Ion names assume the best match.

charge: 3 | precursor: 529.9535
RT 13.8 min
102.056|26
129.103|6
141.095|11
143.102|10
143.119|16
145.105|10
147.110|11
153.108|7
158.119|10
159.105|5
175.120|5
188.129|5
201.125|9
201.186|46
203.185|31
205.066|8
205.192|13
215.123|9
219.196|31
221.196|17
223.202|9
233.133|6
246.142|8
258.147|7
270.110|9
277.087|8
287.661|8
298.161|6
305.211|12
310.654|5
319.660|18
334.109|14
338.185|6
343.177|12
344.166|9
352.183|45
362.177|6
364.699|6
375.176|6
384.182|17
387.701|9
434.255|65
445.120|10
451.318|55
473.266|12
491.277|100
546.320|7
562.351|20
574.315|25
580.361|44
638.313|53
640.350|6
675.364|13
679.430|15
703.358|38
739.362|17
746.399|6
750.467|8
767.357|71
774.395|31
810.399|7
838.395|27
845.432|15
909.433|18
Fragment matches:
m/z 102.056: imm E
m/z 205.066: int GM[+15.9949]
m/z 277.087: int M[+15.9949]E
m/z 305.211: whole tag
m/z 334.109: int GM[+15.9949]E
m/z 434.255: b1
m/z 451.318: y1
m/z 473.266: b2-H2O
m/z 491.277: b2
m/z 562.351: y2-H2O
m/z 574.315: b3-CH4SO
m/z 580.361: y2
m/z 638.313: b3
m/z 679.430: y3
m/z 703.358: b4-CH4SO
m/z 739.362: a4
m/z 750.467: y4
m/z 767.357: b4
m/z 774.395: b5-CH4SO
m/z 810.399: a5
m/z 838.395: b5
m/z 845.432: b6-CH4SO
m/z 909.433: b6
Ranked matches:
1. [+304.2054]-EGM[+15.9949]EAAVEK[+304.2054]: 0.99
Modifications: an iTRAQ 8-plex tag on the N-terminus, oxidation on M3 and an iTRAQ 8-plex tag on K9
Molecular formula: C53[13C]14H114N16[15N]2O23S
Theoretical neutral mass: 1586.8435 Da
Precursor mass error: -3.1 ppm
Intensity explained: 59%
Backbone bonds with an ion: 8 of 8
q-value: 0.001
Protein: 5'-3' exoribonuclease (Xrn2, A6K799)
Location: 124-132
Observed mass: 1586.839 Da
Stretches of unproven order: none

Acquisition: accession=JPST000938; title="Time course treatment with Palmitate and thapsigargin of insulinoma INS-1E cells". Sample: Rattus rattus. Sample details: material: INS-1E insulinoma cells; strain: INS-1E. Digestion of the proteins employed trypsin. MS2 spectra: HCD, acquired on LTQ Orbitrap Velos.